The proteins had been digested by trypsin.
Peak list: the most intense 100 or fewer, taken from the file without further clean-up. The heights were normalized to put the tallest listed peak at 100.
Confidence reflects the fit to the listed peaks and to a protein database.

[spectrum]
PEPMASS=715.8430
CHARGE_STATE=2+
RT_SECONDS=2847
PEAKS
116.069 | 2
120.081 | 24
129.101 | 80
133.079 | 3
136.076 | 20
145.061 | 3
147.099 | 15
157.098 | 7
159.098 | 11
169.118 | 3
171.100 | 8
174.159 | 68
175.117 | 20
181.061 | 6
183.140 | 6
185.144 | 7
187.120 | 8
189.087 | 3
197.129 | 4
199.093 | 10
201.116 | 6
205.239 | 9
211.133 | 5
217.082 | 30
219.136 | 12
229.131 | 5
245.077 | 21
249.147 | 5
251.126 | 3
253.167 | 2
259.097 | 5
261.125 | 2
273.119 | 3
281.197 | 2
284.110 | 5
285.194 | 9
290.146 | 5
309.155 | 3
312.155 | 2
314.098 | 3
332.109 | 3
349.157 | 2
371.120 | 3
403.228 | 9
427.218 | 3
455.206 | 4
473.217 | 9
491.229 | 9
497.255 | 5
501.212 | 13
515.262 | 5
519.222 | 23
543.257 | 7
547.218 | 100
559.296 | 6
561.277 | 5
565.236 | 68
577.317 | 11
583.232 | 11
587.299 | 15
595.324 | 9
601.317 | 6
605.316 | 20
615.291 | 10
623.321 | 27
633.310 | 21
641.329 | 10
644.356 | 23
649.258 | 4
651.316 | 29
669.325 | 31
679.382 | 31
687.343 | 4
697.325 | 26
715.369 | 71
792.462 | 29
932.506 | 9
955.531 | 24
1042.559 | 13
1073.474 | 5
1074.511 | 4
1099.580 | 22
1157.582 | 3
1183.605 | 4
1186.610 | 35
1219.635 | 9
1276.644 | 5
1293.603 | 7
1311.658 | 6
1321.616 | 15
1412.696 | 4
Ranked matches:
* DESGSYLLYIDR: 99%
Modifications: none
Chemical formula: C63H95N15O23
Mass error: -0.8 ppm
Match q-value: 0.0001
Observed mass: 1429.671 Da
Order taken from the database: D1-E2, L8-Y9
Explained peaks: y10 at 1186.61, y5 at 679.38, a2 at 217.08, y6 at 792.46, y7 at 955.53, y9 at 1099.58, b2 at 245.08, y1 at 175.12, imm Y at 136.08, y8 at 1042.56, y3 at 403.23, y2 at 290.15, b3 at 332.11, y2-17 at 273.12, b3-18 at 314.10, b4-18 at 371.12